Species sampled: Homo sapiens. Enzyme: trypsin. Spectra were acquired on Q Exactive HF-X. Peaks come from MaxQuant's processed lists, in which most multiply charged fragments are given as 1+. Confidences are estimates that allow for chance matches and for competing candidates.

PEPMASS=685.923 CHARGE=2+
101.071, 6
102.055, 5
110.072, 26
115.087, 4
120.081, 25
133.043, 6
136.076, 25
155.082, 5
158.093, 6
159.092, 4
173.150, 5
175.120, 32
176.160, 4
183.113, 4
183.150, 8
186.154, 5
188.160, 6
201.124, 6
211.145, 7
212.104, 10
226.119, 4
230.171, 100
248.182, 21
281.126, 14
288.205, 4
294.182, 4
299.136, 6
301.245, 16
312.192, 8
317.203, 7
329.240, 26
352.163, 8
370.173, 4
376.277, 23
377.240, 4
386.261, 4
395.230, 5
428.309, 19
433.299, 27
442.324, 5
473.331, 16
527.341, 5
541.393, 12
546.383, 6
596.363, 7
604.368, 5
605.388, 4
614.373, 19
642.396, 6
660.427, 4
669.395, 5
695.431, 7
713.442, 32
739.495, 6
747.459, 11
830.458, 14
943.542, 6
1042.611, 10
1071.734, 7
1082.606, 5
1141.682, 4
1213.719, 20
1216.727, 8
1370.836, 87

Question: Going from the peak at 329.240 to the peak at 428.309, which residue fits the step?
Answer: A gap of 99.069 fits valine (V), residue mass 99.068.

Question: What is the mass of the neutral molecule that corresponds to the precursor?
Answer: Mass (neutral) 1369.831 Da, computed as (m/z − 1.00728) × 2.

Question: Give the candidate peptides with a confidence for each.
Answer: [+229.1629]-VVLPTLAC[+57.0215]LR
Assignment confidence: high, 99%

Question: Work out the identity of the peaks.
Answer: 230.17 [tag ion]; 1370.84 [prec]; 175.12 [y1]; 329.24 [b1]; 428.31 [b2]; 301.25 [a1]; 830.46 [y7]; 541.39 [b3]; 1042.61 [y9]; 133.04 [immonium C(cam)]; 943.54 [y8]; 739.50 [b5]; 158.09 [y1-NH3]; 288.21 [y2]

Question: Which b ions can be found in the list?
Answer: b1, b2, b3 and b5.